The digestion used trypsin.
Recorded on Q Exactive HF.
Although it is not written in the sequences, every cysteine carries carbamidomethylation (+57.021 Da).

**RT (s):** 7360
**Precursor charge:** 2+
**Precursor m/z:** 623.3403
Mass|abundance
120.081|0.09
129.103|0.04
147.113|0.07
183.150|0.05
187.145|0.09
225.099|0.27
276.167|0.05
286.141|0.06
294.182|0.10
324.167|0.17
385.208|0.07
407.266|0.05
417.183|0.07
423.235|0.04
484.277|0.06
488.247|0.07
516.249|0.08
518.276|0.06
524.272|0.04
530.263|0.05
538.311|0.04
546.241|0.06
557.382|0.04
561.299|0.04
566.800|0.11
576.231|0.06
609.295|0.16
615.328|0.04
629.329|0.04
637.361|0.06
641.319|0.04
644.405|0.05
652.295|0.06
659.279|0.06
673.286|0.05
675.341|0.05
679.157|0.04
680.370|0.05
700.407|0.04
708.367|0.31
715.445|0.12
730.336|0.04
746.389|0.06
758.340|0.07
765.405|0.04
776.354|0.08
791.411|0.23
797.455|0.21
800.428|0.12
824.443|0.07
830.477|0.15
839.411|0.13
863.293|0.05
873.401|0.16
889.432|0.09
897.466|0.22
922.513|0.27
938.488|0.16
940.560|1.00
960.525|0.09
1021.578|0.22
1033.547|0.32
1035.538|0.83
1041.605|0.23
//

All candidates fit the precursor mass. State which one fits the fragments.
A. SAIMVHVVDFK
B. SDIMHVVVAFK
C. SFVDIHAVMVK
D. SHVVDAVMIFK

Answer: D

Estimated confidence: confident, 99%
Peaks accounted for: 120.081 [immonium F], 129.103 [y1-H2O], 147.113 [y1], 225.099 [b2], 286.141 [int(VDA)], 294.182 [y2], 324.167 [b3], 385.208 [int(VVDA)], 407.266 [y3], 417.183 [int(DAVM)], 423.235 [b4], 538.311 [y4], 609.295 [b6], 680.370 [a7], 708.367 [b7], 839.411 [b8], 922.513 [y8], 1021.578 [y9]